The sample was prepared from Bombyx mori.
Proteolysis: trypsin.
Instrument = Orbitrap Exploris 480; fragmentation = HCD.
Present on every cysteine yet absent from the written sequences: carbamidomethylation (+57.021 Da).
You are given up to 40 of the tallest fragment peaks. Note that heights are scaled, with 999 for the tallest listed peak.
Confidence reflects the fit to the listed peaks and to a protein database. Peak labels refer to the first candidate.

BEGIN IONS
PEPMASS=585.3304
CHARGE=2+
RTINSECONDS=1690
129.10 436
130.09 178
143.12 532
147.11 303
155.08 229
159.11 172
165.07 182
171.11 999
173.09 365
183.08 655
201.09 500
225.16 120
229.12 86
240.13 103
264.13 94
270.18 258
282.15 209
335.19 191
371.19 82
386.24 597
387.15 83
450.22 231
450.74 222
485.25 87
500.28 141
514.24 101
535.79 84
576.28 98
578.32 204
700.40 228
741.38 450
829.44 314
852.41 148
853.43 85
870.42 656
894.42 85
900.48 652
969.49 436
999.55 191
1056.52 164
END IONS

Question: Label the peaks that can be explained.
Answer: 147.11 y1+ | 386.24 y4+ | 700.40 y7+ | 829.44 y8+ | 900.48 y9+ | 450.74 y9++ | 999.55 y10+ | 500.28 y10++ | 535.79 y11++ | 171.11 b2+ | 270.18 b3+ | 129.10 y1-H2O+ | 130.09 y1-NH3+ | 143.12 a2+ | 173.09 AE-CO internal | 183.08 AE-H2O internal | 201.09 AE internal | 240.13 PAA internal | 371.19 AVAE internal | 387.15 AEDA internal

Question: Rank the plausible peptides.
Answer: VAVAEDAKPAAK
Probability: 99%
Also possible: none

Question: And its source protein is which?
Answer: MSP domain-containing protein (A0A8R2AST6), residues 150 to 161; the same sequence is also encoded elsewhere (other genes: 2).